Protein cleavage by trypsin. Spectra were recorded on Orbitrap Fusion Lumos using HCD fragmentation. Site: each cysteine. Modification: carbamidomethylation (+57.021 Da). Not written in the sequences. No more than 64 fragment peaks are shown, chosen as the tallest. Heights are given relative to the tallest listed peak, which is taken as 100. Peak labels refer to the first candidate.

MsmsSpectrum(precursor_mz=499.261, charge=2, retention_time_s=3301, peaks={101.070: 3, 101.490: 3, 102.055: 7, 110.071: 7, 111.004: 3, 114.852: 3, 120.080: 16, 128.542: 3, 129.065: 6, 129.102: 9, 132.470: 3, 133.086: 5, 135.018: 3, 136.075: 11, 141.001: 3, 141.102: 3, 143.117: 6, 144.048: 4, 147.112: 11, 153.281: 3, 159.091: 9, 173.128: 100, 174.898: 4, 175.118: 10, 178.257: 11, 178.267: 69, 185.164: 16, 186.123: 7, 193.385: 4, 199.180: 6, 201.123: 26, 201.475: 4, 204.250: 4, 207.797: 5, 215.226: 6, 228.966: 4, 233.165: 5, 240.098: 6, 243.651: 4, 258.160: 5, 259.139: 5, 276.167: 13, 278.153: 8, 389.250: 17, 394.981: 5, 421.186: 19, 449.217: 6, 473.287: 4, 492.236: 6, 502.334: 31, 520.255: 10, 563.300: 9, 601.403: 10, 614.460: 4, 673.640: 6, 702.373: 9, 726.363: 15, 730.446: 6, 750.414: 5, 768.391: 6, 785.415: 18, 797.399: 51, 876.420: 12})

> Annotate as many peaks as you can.
147.112 -> y1 +K; 278.153 -> y2 +M; 563.300 -> y4 +WV; 726.363 -> y5 +Y; 797.399 -> y6 +A; 201.123 -> b2 +SL; 129.102 -> y1-H2O; 173.128 -> a2; 421.186 -> internal AYW; 449.217 -> internal YWV; 520.255 -> internal AYWV; 136.075 -> Imm-Y; 159.091 -> Imm-W

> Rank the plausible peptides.
#1 SLAYWVMK | high, 98%

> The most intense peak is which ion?
For m/z 173.128, the assignment is a2: the first 2 residues (SL), charge 1+, minus CO.